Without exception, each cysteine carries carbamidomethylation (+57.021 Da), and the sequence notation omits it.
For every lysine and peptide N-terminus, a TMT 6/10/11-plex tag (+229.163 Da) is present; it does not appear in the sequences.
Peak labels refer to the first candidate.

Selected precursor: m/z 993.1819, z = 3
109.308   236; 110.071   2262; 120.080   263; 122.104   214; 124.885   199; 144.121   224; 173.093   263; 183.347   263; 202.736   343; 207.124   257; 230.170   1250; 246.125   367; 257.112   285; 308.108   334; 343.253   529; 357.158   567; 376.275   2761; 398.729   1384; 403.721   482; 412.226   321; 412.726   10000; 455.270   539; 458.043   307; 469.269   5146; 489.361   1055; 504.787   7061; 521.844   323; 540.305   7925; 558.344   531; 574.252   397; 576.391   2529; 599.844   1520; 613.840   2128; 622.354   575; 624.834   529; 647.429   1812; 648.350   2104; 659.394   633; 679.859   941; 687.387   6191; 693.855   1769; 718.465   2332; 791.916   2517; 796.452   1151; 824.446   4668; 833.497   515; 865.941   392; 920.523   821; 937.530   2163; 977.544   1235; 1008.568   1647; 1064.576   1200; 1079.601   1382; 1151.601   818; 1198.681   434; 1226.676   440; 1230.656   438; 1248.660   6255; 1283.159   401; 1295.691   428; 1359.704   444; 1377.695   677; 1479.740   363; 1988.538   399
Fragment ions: y1+ +K = 376.275; y2+ +I = 489.361; y3+ +S = 576.391; y4+ +A = 647.429; y5+ +A = 718.465; y6+ +D = 833.497; y7+ +S = 920.523; y8+ +G = 977.544; y9+ +S = 1064.576; y10+ +S = 1151.601; y11+ +P = 1248.660; y11++ = 624.834; y12+ +E = 1377.695; b1+ +L = 343.253; b4+ +ASG = 558.344; b5+ +E = 687.387; b6+ +H = 824.446; b6++ = 412.726; b7+ +I = 937.530; b7++ = 469.269; b8+ +A = 1008.568; b8++ = 504.787; b9+ +A = 1079.601; b9++ = 540.305; b10+ +F = 1226.676; b10++ = 613.840; b11++ +C = 693.855; y11-H2O+ = 1230.656; y12-H2O+ = 1359.704; b6-H2O++ = 403.721; b13-H2O++ = 791.916; a5+ = 659.394; a6+ = 796.452; a10+ = 1198.681; internal-FC = 308.108; imm(H) = 110.071; imm(F) = 120.080; whole tag = 230.170
Suggested sequence: LASGEHIAAFCLTEPSSGSDAASIK, probability 99%
PTMs: only the fixed ones; Formula: C123[13C]8H211N31[15N]2O43S; Explained intensity: 86%; Backbone bonds with an ion: 21 of 24; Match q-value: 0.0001; Protein's organism: Felis catus; Observed mass: 2976.524 Da

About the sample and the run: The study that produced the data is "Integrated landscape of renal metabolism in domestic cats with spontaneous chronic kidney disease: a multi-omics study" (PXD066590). The sample was sourced from Felis catus. Digested with trypsin. The data come from Orbitrap Fusion Lumos.